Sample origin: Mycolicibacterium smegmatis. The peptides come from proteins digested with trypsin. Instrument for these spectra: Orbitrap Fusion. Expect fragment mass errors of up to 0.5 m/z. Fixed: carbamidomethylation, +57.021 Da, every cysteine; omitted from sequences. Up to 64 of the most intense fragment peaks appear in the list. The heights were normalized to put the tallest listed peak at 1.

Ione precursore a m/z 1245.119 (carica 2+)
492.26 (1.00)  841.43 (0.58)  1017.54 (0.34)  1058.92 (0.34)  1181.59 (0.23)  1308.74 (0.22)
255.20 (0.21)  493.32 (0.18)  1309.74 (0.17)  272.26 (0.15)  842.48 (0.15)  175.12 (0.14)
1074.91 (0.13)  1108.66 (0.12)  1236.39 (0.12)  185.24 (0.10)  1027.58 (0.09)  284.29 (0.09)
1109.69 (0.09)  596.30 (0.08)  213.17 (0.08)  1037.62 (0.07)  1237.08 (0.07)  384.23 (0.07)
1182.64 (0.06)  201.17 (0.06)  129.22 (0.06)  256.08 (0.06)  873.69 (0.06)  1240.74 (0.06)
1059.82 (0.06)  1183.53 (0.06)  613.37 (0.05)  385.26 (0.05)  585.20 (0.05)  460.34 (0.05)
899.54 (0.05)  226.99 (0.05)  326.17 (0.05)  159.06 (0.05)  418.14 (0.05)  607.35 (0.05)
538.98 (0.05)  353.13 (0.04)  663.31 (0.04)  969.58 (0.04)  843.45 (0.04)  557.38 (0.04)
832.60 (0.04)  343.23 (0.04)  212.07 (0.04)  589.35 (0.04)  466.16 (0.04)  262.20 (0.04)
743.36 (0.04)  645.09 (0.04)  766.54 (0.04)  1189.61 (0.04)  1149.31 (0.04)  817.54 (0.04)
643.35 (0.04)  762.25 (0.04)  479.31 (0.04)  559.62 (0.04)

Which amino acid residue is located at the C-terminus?
Arginine (R).

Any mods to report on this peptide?
No, none to report.

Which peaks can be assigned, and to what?
175.12: y_1, 185.24: a_2, 213.17: b_2, 255.20: y_2-NH3, 272.26: y_2, 418.14: y_3-NH3, 492.26: y_4, 493.32: y_4 isotope, 589.35: y_5-H2O, 596.30: b_5-NH3, 607.35: y_5, 613.37: b_5, 841.43: b_7, 842.48: b_7 isotope, 969.58: b_8, 1037.62: y_9, 1074.91: y_19++, 1181.59: b_10, 1182.64: b_10 isotope, 1236.39: p-H2O++, 1308.74: y_12, 1309.74: y_12 isotope

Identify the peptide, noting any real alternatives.
LVEDRIDQPDAAEGFILDGYPR (confidence 0.99)